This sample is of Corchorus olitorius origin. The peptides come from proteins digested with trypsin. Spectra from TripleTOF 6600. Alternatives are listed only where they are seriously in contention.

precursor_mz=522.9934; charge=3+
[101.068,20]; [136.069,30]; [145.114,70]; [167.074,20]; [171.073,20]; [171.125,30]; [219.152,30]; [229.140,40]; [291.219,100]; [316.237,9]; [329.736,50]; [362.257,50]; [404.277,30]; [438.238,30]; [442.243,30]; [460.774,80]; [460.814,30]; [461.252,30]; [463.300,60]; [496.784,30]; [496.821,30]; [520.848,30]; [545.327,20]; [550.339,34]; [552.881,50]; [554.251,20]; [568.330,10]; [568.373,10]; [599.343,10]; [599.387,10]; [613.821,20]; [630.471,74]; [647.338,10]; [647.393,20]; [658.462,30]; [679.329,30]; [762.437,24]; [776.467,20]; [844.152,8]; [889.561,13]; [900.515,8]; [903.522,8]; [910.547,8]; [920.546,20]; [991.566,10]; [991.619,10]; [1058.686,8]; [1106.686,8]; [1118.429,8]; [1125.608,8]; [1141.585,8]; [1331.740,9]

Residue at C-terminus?
K = lysine.

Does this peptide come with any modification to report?
Yes; an iTRAQ 4-plex tag on the N-terminus, an iTRAQ 4-plex tag on K1 and an iTRAQ 4-plex tag on K10.

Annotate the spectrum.
291.219 (y1 +K[+144.1021]); 362.257 (y2 +A); 463.300 (y3 +T); 762.437 (y6 +DAL); 658.462 (b3 +[+144.1021]-K[+144.1021]QL); 329.736 (b3^2); 920.546 (b5 +FD); 460.774 (b5^2); 991.566 (b6 +A); 903.522 (b5-NH3); 630.471 (a3); 101.068 (imm. Q)

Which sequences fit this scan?
[+144.1021]-K[+144.1021]QLFDALTAK[+144.1021] (confidence 99%)

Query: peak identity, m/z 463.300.
The signal at m/z 463.300 corresponds to y3, namely the last 3 residues (TAK), charge 1+.